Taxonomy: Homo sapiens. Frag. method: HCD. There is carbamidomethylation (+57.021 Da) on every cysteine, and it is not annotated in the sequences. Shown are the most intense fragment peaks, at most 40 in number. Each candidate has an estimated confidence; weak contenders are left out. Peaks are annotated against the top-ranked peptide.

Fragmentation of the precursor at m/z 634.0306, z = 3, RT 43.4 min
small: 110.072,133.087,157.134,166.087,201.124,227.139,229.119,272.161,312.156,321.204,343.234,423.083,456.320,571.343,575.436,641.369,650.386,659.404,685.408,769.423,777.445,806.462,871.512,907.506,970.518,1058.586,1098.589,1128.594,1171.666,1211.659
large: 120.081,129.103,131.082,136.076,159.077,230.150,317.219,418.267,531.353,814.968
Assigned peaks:
ion	m/z
y3 +KLG	317.219
y4 +T	418.267
y5 +I	531.353
y6 +Q	659.404
y10	1058.586
y11 +I	1171.666
y12++ +K	650.386
y15++ +DTI	814.968
y16++ +I	871.512
b2 +SA	159.077
b3 +I	272.161
b11	1128.594
y4-NH3++	201.124
y6-H2O++	321.204
a2	131.082
internal ID	229.119
internal TK	230.150
internal TIK	343.234
internal TIKI	456.320
First choice: SAIDTIKINGDLQITKLG, probability 0.99
PTMs: none
Precursor mass error: +1.2 ppm
Share of listed intensity explained: 50%
Source protein: Galectin-related protein (LGALSL, Q3ZCW2)
Species: Homo sapiens
Precursor neutral mass: 1899.070 Da
Residues whose order the peaks leave open: S1-A2, D4-I6, N9-D11, K16-G18